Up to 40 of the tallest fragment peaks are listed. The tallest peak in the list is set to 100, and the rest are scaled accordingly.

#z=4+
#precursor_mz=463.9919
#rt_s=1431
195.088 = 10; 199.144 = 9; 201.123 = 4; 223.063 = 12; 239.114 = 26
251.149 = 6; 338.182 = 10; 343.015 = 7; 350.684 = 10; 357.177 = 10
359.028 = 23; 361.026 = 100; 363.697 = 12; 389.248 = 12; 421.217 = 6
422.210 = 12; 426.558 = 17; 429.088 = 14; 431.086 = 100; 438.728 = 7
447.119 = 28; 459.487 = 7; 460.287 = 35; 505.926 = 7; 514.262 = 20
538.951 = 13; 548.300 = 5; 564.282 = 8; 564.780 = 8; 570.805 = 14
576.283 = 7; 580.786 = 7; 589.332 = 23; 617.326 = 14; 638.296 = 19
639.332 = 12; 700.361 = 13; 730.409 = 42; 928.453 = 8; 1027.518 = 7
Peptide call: THVTHHLVSDHEATLR
Assignment confidence: confident, 99%
Modifications: none; Chemical formula: C79H125N27O25; Calculated mass: 1851.9340 Da; Error: +2.4 ppm; Bonds covered: 12 of 15; Precursor neutral mass: 1851.938 Da; Order not fixed by the main ion series: T4-H5, T14-R16
Fragment annotation: [(389.248, "y3"), (460.287, "y4"), (589.332, "y5"), (363.697, "y6++"), (421.217, "y7++"), (928.453, "y8"), (1027.518, "y9"), (514.262, "y9++"), (570.805, "y10++"), (639.332, "y11++"), (426.558, "y11+++"), (505.926, "y13+++"), (538.951, "y14+++"), (438.728, "y15++++"), (239.114, "b2"), (338.182, "b3"), (576.283, "b5"), (357.177, "b6++"), (564.282, "b10++"), (422.210, "b11+++"), (459.487, "precursor-H2O++++"), (564.780, "b10++ isotope")]

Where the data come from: Sample origin: Homo sapiens. Recorded for this sample: material: exosomes (extracellular vesicles) from AML blasts; clinical group: acute myeloid leukemia; method: LC-MS/MS, Q Exactive. Fragmentation mode: HCD.